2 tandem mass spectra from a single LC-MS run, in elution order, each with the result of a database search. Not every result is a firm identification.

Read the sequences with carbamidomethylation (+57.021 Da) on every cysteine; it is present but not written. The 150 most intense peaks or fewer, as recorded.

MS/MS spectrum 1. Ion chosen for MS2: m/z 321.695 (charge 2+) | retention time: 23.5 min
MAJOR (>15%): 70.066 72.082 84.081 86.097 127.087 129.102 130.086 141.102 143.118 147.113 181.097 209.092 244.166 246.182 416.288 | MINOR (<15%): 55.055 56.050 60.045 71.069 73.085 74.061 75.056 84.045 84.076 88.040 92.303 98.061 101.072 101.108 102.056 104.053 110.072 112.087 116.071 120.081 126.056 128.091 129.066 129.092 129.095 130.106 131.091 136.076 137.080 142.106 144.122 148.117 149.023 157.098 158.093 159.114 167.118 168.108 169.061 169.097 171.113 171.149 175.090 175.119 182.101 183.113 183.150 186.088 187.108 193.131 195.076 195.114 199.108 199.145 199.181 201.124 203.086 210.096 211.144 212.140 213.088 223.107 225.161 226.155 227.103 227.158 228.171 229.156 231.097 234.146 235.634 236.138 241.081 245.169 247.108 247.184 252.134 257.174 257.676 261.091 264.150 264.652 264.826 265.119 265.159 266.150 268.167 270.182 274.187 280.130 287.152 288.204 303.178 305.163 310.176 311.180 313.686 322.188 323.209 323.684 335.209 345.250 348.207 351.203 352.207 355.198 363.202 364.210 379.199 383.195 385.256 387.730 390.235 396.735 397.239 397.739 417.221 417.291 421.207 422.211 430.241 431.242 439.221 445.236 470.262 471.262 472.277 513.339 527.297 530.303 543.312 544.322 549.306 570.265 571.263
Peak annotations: nothing assigned
Proposed peptides: no peptide assigned

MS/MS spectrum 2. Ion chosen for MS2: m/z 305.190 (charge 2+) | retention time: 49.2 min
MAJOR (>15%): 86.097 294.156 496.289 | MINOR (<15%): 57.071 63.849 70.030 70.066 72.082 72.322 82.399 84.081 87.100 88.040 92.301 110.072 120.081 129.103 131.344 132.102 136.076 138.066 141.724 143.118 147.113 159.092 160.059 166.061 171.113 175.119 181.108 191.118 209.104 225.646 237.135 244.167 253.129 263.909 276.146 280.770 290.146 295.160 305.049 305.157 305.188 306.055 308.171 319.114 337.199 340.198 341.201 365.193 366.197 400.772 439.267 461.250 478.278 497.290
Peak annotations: nothing assigned
Proposed peptides: no confident match

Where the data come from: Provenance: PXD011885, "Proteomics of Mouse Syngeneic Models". This one is from Mus musculus. Ten commonly used mouse syngeneic tumor models were characterised by proteomics, alongside genomics and transcriptomics, to compare them with human tumors for immuno-oncology model selection. Cells grown in vitro and tumors grown in immunocompetent strain-matched mice were split into membrane-enriched and soluble fractions. These runs are membrane fractions, one per model. Recorded for this sample: strain: CT26; tumor type: colorectal cancer; extract: membrane-enriched fraction. Protease for the digest: trypsin. Precursors were fragmented using HCD; instrument: Q Exactive.